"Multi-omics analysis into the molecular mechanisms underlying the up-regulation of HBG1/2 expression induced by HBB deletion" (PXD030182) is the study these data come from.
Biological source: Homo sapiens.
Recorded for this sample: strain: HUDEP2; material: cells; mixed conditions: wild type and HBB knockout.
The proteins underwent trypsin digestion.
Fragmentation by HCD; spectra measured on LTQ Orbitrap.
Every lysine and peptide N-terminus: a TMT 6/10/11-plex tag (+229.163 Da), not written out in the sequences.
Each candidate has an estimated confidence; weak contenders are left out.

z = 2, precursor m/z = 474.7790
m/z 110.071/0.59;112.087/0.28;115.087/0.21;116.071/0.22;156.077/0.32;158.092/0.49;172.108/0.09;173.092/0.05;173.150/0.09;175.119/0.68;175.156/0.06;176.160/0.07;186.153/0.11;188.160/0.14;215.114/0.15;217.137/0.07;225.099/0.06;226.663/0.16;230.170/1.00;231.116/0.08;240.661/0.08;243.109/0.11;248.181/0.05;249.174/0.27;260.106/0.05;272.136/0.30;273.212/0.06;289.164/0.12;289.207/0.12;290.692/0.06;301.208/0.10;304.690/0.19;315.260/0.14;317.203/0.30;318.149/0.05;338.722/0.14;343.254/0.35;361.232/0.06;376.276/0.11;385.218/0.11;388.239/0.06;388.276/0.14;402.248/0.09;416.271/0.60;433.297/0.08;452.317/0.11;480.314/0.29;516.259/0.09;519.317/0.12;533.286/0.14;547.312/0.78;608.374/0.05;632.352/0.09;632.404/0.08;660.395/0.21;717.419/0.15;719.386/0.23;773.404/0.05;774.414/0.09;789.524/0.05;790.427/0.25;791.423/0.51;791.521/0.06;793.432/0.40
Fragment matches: y1 (175.119); y3 (289.164); y4 (402.248); y5 (533.286); y6 (632.352); b1 (317.203); b2 (416.271); b3 (547.312); b4 (660.395); b5 (717.419); y1-NH3 (158.092); y2-NH3 (215.114); y3-NH3 (272.136); y4-NH3 (385.218); y5-NH3 (516.259); a1 (289.207); a2 (388.276); a3 (519.317); a4 (632.404); imm. R-NH3 (112.087); whole tag (230.170)
Candidate: SVMLGGR
Estimated confidence: 99%
Modifications: only the fixed ones
Calculated monoisotopic mass: 947.5425 Da
Mass error: +1.0 ppm
Intensity explained: 49%
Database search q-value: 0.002
From protein: Poly(U)-binding-splicing factor PUF60 (PUF60, Q9UHX1)
Taxon: Homo sapiens
Measured neutral mass: 947.543 Da